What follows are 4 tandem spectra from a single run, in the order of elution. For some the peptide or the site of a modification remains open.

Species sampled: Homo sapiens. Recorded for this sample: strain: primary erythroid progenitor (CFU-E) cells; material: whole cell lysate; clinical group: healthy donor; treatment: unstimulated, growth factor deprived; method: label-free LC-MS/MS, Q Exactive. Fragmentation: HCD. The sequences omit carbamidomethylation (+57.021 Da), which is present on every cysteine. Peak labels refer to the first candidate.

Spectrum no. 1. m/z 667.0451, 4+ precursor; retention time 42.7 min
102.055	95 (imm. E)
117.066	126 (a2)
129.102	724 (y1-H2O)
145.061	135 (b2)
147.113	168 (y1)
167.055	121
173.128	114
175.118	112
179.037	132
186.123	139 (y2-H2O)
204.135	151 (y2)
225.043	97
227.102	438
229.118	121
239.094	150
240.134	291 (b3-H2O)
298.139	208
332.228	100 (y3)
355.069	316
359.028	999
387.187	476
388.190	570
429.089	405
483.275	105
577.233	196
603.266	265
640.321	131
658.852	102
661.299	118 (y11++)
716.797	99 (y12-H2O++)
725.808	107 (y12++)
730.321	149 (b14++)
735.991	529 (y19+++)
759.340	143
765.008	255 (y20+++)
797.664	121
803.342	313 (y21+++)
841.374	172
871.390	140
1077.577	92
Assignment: GSLDSPGKQDTEEDEEEDEKDKGK
ID confidence: very likely, 90%
Bond coverage: 10 of 23
Protein: Nuclear migration protein nudC (NUDC, Q9Y266)

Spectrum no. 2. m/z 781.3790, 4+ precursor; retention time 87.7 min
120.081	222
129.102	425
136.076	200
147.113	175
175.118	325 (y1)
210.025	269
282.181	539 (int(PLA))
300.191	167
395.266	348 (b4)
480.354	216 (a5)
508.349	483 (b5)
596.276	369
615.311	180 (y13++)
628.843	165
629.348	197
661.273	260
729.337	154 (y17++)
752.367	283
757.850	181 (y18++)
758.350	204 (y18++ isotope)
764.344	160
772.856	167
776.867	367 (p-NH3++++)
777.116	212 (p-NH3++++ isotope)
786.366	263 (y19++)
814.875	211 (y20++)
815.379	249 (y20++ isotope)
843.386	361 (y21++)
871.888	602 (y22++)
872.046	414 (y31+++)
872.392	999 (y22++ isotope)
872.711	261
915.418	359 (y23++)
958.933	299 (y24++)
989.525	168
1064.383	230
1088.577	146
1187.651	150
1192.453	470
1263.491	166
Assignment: LPLALPPASQGCSSGGGGGGGGGSSAGGSGNSRPPR at M+1
ID confidence: very likely, 90%
Bond coverage: 12 of 35

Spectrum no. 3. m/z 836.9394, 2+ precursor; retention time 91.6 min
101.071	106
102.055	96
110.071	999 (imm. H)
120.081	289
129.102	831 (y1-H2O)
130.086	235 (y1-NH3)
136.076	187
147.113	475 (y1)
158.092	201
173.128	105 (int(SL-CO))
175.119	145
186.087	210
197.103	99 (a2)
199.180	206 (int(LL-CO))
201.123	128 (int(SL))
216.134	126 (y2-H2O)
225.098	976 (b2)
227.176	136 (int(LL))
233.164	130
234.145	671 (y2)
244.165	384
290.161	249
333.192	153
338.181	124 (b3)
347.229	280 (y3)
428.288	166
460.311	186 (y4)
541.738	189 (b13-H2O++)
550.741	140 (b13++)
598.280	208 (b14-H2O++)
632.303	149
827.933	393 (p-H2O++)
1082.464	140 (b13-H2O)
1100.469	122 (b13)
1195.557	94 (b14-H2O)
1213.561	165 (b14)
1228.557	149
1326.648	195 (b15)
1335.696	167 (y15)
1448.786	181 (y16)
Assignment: HSLGGGTGSGMGTLLLSK
ID confidence: toss-up, 45%
Alternatives: HSLGGGTGSGMGTLLISK, toss-up, 45%

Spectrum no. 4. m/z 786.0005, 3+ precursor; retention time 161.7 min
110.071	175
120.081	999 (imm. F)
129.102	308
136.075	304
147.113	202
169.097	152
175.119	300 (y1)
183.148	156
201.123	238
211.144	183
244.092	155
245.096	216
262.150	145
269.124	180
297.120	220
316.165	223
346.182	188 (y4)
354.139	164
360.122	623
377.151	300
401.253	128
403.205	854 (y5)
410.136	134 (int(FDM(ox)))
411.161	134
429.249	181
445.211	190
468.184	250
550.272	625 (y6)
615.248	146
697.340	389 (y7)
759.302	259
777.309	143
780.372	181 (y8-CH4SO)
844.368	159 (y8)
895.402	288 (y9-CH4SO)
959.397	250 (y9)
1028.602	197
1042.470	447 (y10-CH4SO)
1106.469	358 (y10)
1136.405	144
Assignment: GSGSPSFSSPMDIFDM(ox)FFGGGGR
ID confidence: very likely, 90%
Bond coverage: 8 of 22
Protein: DnaJ homolog subfamily A member 4 (DNAJA4, Q8WW22)